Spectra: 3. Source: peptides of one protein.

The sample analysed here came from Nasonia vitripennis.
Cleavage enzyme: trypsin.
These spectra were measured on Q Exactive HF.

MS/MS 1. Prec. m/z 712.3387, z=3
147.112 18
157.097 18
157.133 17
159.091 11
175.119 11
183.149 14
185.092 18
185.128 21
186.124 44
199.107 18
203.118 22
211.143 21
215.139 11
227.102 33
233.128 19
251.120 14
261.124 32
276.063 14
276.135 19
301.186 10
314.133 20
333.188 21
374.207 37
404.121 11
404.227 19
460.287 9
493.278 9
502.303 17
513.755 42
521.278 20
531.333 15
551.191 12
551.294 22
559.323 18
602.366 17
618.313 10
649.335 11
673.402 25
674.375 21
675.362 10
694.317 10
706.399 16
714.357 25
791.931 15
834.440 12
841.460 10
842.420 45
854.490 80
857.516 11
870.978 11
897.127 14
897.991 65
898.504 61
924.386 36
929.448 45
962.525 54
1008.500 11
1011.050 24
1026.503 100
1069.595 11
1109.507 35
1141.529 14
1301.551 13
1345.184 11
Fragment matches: {"y1+": 147.112, "y2+": 333.188, "y3+": 404.227, "y4+": 551.294, "y5+": 714.357, "y7+": 842.420, "y8+": 929.448, "y9+": 1026.503, "y9++": 513.755, "y10+": 1141.529, "y11+": 1301.551, "b2+": 186.124, "b5+": 559.323, "b6+": 706.399, "b7+": 834.440, "b9+": 1109.507, "y9-H2O+": 1008.500, "internal PYL": 374.207, "internal QC[Carbamidomethyl]D": 404.121, "internal KPYL": 502.303, "internal PYLF": 521.278, "internal FQC[Carbamidomethyl]D": 551.191, "internal PYLFQ": 649.335, "immonium W": 159.091}
Suggested sequence: GKPYLFQC[Carbamidomethyl]DPSGAYFAWK, probability 0.99

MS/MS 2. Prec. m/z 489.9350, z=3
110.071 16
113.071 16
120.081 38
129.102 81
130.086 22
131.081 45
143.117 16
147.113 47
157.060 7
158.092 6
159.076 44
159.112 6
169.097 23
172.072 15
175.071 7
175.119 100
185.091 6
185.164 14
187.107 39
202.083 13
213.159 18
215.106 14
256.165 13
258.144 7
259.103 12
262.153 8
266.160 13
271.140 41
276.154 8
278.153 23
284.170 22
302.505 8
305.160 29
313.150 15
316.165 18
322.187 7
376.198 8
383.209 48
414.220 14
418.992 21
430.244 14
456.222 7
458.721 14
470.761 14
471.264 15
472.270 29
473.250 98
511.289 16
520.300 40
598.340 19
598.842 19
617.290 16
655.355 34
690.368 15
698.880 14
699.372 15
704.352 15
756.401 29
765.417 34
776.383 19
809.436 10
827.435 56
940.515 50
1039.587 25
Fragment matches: {"y1+": 147.113, "y2+": 284.170, "y5+": 655.355, "y6+": 756.401, "y7+": 827.435, "y7++": 414.220, "y8+": 940.515, "y8++": 470.761, "y9+": 1039.587, "y9++": 520.300, "y11++": 598.340, "y13++": 698.880, "b2+": 159.076, "y1-H2O+": 129.102, "y1-NH3+": 130.086, "y2-H2O+": 266.160, "y7-H2O+": 809.436, "y9-H2O++": 511.289, "y13-NH3++": 690.368, "a2+": 131.081, "internal GVV": 256.165, "internal SNG": 259.103, "internal NGV": 271.140, "immonium H": 110.071, "y8++ iso1": 471.264, "y11++ iso1": 598.842}
Suggested sequence: ASNGVVLATENKHK, probability 0.99

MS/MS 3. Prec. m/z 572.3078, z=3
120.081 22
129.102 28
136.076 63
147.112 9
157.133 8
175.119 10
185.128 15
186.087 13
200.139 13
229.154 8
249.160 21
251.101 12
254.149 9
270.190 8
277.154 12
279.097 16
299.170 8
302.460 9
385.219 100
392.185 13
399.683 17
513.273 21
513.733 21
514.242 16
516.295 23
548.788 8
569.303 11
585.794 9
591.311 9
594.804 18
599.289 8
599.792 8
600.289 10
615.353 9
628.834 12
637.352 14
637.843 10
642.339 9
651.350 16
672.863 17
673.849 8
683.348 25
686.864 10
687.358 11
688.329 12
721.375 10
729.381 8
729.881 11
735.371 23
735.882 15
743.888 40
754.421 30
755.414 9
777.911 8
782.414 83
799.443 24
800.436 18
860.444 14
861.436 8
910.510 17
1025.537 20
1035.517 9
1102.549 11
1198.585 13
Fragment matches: {"y2+": 229.154, "b2+": 270.190, "b3+": 385.219, "b5+": 569.303, "b6+": 683.348, "b7+": 782.414, "b8+": 910.510, "b9+": 1025.537, "b9++": 513.273, "b10++": 594.804, "b11++": 651.350, "b12++": 686.864, "b13++": 743.888, "b10-H2O++": 585.794, "b11-H2O++": 642.339, "b13-NH3++": 735.371, "a7+": 754.421, "internal LA-CO": 157.133, "internal LA": 185.128, "internal AN": 186.087, "internal YL-CO": 249.160, "internal DY-CO": 251.101, "internal YL": 277.154, "internal DY": 279.097, "internal LAN": 299.170, "immonium Y": 136.076}
Suggested sequence: RLDPSNVKDYLANIP, probability 0.99

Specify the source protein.
Proteasome subunit alpha type (100115262, A0A7M7G9N9).

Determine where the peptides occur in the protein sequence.
ASNGVVLATENKHK (40-53), GKPYLFQCDPSGAYFAWK (142-159), RLDPSNVKDYLANIP (220-234).

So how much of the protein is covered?
47 of the 234 residues, or 20%.